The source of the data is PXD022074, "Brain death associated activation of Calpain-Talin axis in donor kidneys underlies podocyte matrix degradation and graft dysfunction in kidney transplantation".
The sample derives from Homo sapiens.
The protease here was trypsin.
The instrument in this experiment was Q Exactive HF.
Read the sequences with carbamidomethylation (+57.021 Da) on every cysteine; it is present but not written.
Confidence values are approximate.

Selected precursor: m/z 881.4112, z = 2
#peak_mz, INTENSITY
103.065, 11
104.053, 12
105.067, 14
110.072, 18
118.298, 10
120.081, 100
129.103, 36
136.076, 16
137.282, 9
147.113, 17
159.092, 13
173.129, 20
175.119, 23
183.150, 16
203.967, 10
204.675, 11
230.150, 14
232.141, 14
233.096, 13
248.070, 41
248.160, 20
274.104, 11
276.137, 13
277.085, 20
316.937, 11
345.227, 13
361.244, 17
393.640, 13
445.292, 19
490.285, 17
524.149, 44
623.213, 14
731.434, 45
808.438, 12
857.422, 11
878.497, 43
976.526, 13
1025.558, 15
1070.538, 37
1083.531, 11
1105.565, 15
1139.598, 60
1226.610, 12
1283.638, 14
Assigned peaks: [(147.11, "y_1+"), (248.16, "y_2+"), (361.24, "y_3+"), (490.29, "y_4+"), (731.43, "y_7+"), (878.50, "y_8+"), (1025.56, "y_9+"), (1139.60, "y_10+"), (248.07, "b_2+"), (524.15, "b_4+"), (623.21, "b_5+"), (129.10, "y_1-H2O+"), (230.15, "y_2-H2O+"), (277.09, "internal M[+15.9949]E"), (104.05, "M immonium"), (120.08, "F immonium")]
Plausible peptides:
* SCM[+15.9949]EVNFFGALELTK [99%]
Intensity explained: 56% | Cleavages seen: 10 of 14 | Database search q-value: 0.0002 | Protein's organism: Homo sapiens